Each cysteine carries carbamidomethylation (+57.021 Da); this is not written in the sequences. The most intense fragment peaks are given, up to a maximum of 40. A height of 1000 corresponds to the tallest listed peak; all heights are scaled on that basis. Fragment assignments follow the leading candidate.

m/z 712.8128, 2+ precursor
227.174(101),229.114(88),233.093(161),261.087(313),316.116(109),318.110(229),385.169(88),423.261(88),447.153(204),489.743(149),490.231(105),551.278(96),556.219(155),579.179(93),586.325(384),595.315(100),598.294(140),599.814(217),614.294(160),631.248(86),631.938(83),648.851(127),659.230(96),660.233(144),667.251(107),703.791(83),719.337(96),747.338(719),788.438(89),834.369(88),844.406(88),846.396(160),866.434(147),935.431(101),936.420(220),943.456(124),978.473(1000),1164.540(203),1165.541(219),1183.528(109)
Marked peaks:
- a2, 233.093
- b2, 261.087
- b3, 318.110
- y3, 423.261
- b4, 447.153
- y8²⁺, 489.743
- y8, 978.473
- y10, 1164.540
- y10 13C, 1165.541
Likeliest peptide: MEGEPEDDVYLK, weak, 60%
Neutral mass: 1423.611 Da

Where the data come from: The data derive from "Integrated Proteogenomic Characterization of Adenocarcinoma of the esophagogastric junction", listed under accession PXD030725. The sample originates from Homo sapiens. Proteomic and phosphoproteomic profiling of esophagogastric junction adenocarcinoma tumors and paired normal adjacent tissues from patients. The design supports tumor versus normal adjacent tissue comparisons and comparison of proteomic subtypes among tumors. The digest was prepared with trypsin. The experiment used autoflex as its mass spectrometer.